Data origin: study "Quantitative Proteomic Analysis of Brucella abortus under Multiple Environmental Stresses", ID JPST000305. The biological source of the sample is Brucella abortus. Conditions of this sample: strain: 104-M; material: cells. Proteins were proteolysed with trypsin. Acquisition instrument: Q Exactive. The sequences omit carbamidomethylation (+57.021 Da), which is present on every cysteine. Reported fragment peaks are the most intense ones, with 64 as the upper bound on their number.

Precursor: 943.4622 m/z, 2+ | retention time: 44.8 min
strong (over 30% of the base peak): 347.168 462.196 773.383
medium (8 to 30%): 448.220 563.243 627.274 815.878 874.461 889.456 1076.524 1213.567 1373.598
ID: LAASGLCHSDLSVIN(deam)GDR
Chance of being right: 0.90
Modified residues: deamidation on N15
Elemental formula: C77H128N24O29S
Theoretical neutral mass: 1884.9000 Da
Mass error: +5.2 ppm
Explained intensity: 52%
Protein match: Alcohol dehydrogenase, zinc-containing (BruAb2_0800, Q577J1)
Order taken from the database: L1-A3, S4-L6, S9-D10, L11-I14, G16-R18
Annotated peaks:
347.17	y3
462.20	y4
874.46	y8
1076.52	y10
1213.57	y11
1373.60	y12
815.88	y15²⁺